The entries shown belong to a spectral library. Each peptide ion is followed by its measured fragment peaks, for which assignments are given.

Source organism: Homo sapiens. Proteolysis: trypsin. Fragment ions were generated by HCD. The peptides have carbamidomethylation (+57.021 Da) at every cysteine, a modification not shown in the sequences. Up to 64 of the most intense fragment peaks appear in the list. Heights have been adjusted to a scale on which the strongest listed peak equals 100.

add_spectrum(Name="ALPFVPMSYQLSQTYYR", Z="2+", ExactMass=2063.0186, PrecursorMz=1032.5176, data=[(115.087,1),(120.081,2,"imm(F)"),(153.102,1),(157.134,3,"a2+"),(175.119,2,"y1+"),(185.128,2,"b2+"),(217.134,21),(245.128,47),(262.155,4),(282.181,6,"b3+"),(316.133,2,"int. PMS"),(316.166,2),(316.202,6),(338.182,2,"y2+"),(344.197,21,"int. PFV"),(401.255,3,"a4+"),(415.234,11),(429.250,7,"b4+"),(500.323,4,"a5+"),(501.247,1,"y3+"),(528.318,4,"b5+"),(602.293,2,"y4+"),(607.254,1,"int. PMSYQ"),(720.339,1,"y11++"),(730.351,1,"y5+"),(760.355,2,"y12-NH3++"),(768.861,4,"y12++"),(769.362,10),(817.384,5,"y6+"),(930.469,3,"y7+"),(940.957,2),(1058.526,4,"y8+"),(1221.591,3,"y9+"),(1222.591,4,"y9+ iso1"),(1308.623,5,"y10+"),(1309.625,7,"y10+ iso1"),(1439.660,3,"y11+"),(1440.666,4,"y11+ iso1"),(1519.700,3,"y12-NH3+"),(1536.717,50,"y12+"),(1537.718,100),(1635.783,2,"y13+"),(1636.787,6),(1783.852,3),(1880.906,3)])
Reliability: high, 99%